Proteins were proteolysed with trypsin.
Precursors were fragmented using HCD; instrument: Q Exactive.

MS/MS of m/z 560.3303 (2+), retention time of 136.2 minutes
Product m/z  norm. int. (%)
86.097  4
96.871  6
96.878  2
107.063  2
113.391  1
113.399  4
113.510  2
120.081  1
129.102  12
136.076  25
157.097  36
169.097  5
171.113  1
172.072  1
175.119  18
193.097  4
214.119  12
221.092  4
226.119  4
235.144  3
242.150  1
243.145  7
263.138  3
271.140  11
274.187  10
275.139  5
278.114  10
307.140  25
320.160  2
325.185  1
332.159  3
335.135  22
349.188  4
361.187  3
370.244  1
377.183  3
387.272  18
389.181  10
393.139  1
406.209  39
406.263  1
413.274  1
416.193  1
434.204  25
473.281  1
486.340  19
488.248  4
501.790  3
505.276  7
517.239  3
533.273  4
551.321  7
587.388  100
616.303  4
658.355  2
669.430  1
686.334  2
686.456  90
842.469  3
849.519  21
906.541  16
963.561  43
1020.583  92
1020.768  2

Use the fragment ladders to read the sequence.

The precursor, m/z 560.3303 with charge state 2+, has neutral mass 1118.646 Da.

y ions: C-terminus first, starting mass water plus a proton (19.018):
y1 175.119: +156.101 = R
y2 274.187: +99.068 = V
y3 387.272: +113.085 = L/I
y4 486.340: +99.068 = V
y5 587.388: +101.048 = T
y6 686.456: +99.068 = V
y7 849.519: +163.063 = Y
y8 906.541: +57.022 = G
y9 963.561: +57.020 = G
y10 1020.583: +57.022 = G
MH+ minus the last y ion: 99.07 = V

Beginning at a proton (1.007), read the b ions from the N-terminus:
b(n) 157.097: +156.090 = perhaps R, or G + V (order unknown)
b(n) 214.119: +57.022 = G
b(n) 271.140: +57.021 = G
b(n) 434.204: +163.064 = Y
b(n) 533.273: +99.069 = V

The peptide in the match is VGGGYVTVLVR, at 1118.645 Da by calculation. These steps cannot tell L from I.

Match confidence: 99%
Fragment matches: 86.097 [imm L/I]; 129.102 [a2]; 136.076 [imm Y]; 157.097 [b2]; 172.072 [internal GGG]; 175.119 [y1]; 193.097 [internal GY-CO]; 214.119 [b3]; 221.092 [internal GY]; 235.144 [internal YV-CO]; 243.145 [a4]; 263.138 [internal YV]; 271.140 [b4]; 274.187 [y2]; 278.114 [internal GGY]; 320.160 [internal GYV]; 335.135 [internal GGGY]; 370.244 [y3-NH3]; 377.183 [internal GGYV]; 387.272 [y3]; 406.209 [a5]; 413.274 [internal VTVL]; 416.193 [b5-H2O]; 434.204 [b5]; 473.281 [y9-H2O(2+)]; 486.340 [y4]; 501.790 [y10-H2O(2+)]; 505.276 [a6]; 533.273 [b6]; 551.321 [prec-H2O(2+)]; 587.388 [y5]; 616.303 [b7-H2O]; 669.430 [y6-NH3]; 686.456 [y6]; 849.519 [y7]; 906.541 [y8]; 963.561 [y9]; 1020.583 [y10]